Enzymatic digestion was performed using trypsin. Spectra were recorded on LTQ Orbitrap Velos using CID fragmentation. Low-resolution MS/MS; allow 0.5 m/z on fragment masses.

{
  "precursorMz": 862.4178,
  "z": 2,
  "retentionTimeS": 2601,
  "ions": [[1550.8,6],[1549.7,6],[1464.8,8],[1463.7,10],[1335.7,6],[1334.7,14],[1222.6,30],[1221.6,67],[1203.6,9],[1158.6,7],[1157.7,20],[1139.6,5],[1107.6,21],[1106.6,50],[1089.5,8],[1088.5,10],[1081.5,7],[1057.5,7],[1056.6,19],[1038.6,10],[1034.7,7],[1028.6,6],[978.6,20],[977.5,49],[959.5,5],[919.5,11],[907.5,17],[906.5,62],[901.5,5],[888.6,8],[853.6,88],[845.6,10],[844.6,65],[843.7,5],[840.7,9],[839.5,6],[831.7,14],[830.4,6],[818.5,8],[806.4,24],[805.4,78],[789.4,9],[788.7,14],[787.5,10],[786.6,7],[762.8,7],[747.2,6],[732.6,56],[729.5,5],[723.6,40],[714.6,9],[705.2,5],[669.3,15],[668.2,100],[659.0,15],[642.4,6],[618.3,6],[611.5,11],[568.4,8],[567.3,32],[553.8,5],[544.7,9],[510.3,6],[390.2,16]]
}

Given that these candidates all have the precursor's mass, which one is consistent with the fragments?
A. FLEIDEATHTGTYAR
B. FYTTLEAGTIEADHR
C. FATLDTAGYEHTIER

FLEIDEATHTGTYAR, labeled A. Tally of matched b and y ions: 22 for A, 2 for B and 2 for C.

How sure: 0.99
Annotation: 390.2 is b3, 510.3 is y4, 553.8 is y10++, 567.3 is y5, 568.4 is y5 13C, 611.5 is y11++, 618.3 is b5, 668.2 is y12++, 723.6 is y13-H2O++, 729.5 is b6-H2O, 732.6 is y13++, 805.4 is y7, 806.4 is y7 13C, 818.5 is b7, 853.6 is p-H2O++, 888.6 is y8-H2O, 901.5 is b8-H2O, 906.5 is y8, 907.5 is y8 13C, 919.5 is b8, 959.5 is y9-H2O, 977.5 is y9, 978.6 is y9 13C, 1028.6 is a9, 1038.6 is b9-H2O, 1056.6 is b9, 1057.5 is b9 13C, 1088.5 is y10-H2O, 1106.6 is y10, 1107.6 is y10 13C, 1139.6 is b10-H2O, 1157.7 is b10, 1158.6 is b10 13C, 1203.6 is y11-H2O, 1221.6 is y11, 1222.6 is y11 13C, 1334.7 is y12, 1335.7 is y12 13C, 1463.7 is y13, 1464.8 is y13 13C, 1549.7 is b14, 1550.8 is b14 13C